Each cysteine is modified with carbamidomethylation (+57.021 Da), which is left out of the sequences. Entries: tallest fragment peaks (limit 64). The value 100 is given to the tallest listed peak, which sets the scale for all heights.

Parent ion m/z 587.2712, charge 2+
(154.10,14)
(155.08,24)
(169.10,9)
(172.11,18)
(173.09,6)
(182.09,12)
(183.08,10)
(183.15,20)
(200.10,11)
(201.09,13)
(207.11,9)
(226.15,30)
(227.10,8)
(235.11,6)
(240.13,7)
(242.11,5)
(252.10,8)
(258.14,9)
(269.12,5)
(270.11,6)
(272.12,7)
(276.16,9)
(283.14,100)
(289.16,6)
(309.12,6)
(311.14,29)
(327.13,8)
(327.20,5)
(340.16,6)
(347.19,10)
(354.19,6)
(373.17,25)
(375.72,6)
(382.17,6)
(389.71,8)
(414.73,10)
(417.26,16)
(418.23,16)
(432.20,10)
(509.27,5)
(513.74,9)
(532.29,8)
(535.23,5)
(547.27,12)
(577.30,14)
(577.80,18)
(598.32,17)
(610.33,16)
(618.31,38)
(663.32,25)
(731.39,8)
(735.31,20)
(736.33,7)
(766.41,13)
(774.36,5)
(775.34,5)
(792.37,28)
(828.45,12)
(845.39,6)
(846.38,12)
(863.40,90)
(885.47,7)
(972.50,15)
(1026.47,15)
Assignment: FYAEMDRNK
Certainty: very high
Elemental formula: C51H76N14O16S; Precursor mass error: -0.5 ppm; Matched intensity: 38%; Cleavages seen: 5 of 8; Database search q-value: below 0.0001; Source protein: Adenylosuccinate lyase (purB, Q5LR27); Taxon: Ruegeria pomeroyi
Identified fragments:
283.14 → a2+
311.14 → b2+
417.26 → y3+
432.20 → y7++
513.74 → y8++
663.32 → y5+
774.36 → y6-H2O+
775.34 → y6-NH3+
792.37 → y6+
845.39 → y7-H2O+
846.38 → y7-NH3+
863.40 → y7+
1026.47 → y8+
Apparently also in the isolation window: QASGPIAEAAEK [z=2] - b2+ 200.10, y2+ 276.16, y3+ 347.19, y4+ 418.23, y5+ 547.27, y6+ 618.31, y7+ 731.39, y8+ 828.45, y9+ 885.47, y10+ 972.50

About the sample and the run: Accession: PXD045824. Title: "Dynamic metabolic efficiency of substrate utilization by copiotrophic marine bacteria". The study's record names Alteromonas macleodii and Ruegeria pomeroyi DSS-3. Sample details: strain: DSS-3; material: cells; medium: glucose + acetate. Digestion protease: trypsin. Acquisition instrument: Orbitrap Fusion.